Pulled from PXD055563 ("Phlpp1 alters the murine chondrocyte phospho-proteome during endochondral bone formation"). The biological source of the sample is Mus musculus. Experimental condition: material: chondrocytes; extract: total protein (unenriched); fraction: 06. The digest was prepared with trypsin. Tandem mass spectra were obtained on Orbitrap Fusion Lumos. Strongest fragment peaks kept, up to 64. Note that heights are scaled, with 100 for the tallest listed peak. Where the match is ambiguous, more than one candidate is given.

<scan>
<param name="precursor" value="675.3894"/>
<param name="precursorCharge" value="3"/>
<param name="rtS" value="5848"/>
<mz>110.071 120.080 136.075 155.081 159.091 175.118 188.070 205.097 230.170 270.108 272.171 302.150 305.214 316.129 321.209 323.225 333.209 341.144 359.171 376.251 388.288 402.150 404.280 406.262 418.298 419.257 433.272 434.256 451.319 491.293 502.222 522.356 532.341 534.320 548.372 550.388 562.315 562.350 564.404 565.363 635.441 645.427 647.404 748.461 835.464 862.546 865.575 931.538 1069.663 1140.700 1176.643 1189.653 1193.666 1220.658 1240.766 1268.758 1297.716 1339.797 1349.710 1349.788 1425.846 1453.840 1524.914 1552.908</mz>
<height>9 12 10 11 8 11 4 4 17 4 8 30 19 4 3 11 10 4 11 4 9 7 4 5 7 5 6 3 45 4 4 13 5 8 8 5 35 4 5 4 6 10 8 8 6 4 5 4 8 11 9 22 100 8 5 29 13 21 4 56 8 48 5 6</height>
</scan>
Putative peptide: [TMTpro]-K[TMTpro]QFGAQANVIGPW (fairly high)
Modifications: a TMTpro tag on the N-terminus and a TMTpro tag on K1; Molecular formula: C82[13C]14H148N20[15N]4O23; Calculated mass: 2023.1500 Da; Bonds covered: 10 of 12; From protein: Alpha-actinin-1 (Actn1, Q7TPR4); Taxon: Mus musculus; Termini: one end was not made by the enzyme
Ion assignments: 205.097 (y1), 302.150 (y2), 359.171 (y3), 865.575 (b2), 1069.663 (b4), 1140.700 (b5), 1268.758 (b6), 1339.797 (b7), 1453.840 (b8), 1552.908 (b9), 1240.766 (a6), 1425.846 (a8), 1524.914 (a9), 120.080 (imm. F), 159.091 (imm. W), 305.214 (whole tag)